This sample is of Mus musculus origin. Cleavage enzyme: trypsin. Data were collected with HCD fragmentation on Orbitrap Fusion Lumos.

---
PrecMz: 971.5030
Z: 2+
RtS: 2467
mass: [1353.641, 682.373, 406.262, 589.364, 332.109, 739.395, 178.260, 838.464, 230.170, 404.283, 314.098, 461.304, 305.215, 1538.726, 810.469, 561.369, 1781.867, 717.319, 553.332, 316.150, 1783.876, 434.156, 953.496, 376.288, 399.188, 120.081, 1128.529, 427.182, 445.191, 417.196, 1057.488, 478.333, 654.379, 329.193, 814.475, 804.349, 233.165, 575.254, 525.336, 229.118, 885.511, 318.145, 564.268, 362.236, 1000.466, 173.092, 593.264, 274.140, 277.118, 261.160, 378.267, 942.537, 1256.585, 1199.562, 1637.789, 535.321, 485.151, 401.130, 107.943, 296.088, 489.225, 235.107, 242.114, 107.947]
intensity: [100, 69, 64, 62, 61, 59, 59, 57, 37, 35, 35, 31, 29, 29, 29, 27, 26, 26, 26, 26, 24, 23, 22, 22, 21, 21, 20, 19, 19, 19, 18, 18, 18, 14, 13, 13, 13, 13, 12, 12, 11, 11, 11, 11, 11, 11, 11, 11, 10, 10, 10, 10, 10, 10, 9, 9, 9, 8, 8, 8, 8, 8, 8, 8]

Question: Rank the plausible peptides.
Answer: [TMTpro]-VGQPGAAGPVSPMC[Carbamidomethyl]PGR (confidence 0.99)

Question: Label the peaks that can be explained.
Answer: {"intact tag": 305.215, "y3": 329.193, "a1": 376.288, "b1": 404.283, "b2": 461.304, "y4": 489.225, "a3": 561.369, "b3": 589.364, "y6": 717.319, "y7": 804.349, "b6": 814.475, "b7": 885.511, "b8": 942.537, "y9": 1000.466, "y10": 1057.488, "y11": 1128.529, "y12": 1199.562, "y13": 1256.585, "y14": 1353.641, "y16": 1538.726}

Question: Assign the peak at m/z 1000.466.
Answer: The annotation at m/z 1000.466 is y9, which stands for the last 9 residues (PVSPMCPGR), charge 1+.

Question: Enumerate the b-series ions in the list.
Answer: b1, b2, b3, b6, b7 and b8.

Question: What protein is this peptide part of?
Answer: Alpha-2-HS-glycoprotein (Ahsg, P29699), residues 323 to 339.

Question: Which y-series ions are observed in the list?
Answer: y3, y4, y6, y7, y9, y10, y11, y12, y13, y14 and y16.